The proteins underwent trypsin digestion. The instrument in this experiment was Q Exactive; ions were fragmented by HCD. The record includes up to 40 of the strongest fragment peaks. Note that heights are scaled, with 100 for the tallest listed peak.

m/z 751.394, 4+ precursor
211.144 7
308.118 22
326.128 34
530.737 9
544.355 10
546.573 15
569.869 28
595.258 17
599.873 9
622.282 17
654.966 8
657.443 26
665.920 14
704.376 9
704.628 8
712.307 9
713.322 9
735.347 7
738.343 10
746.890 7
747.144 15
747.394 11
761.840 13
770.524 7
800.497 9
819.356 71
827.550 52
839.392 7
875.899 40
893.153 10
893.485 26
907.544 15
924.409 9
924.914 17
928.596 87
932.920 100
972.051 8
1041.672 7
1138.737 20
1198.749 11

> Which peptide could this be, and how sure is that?
GMHPNKEEHESFVDINPLTGIILRGAK
Reliability: 0.99

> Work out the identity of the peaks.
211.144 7 internal-PL
308.118 22 b3-18
326.128 34 b3
530.737 9 b9(2+)
544.355 10 y5
546.573 15 b14(3+)
569.869 28 y11(2+)
595.258 17 b10(2+)
599.873 9 ?
622.282 17 b16(3+)
654.966 8 ?
657.443 26 y6
665.920 14 ?
704.376 9 y25(4+)
704.628 8 y25(4+)+i
712.307 9 b12(2+)
713.322 9 ?
735.347 7 internal-PNKEEH
738.343 10 ?
746.890 7 precursor-18(4+)
747.144 15 precursor-17(4+)
747.394 11 precursor-17(4+)+i
761.840 13 b13(2+)
770.524 7 y7
800.497 9 ?
819.356 71 b14(2+)
827.550 52 y8
839.392 7 ?
875.899 40 b15(2+)
893.153 10 y24(3+)
893.485 26 y24(3+)+i
907.544 15 ?
924.409 9 b16-17(2+)
924.914 17 b16-17(2+)+i
928.596 87 y9
932.920 100 b16(2+)
972.051 8 y18(2+)
1041.672 7 y10
1138.737 20 y11
1198.749 11 ?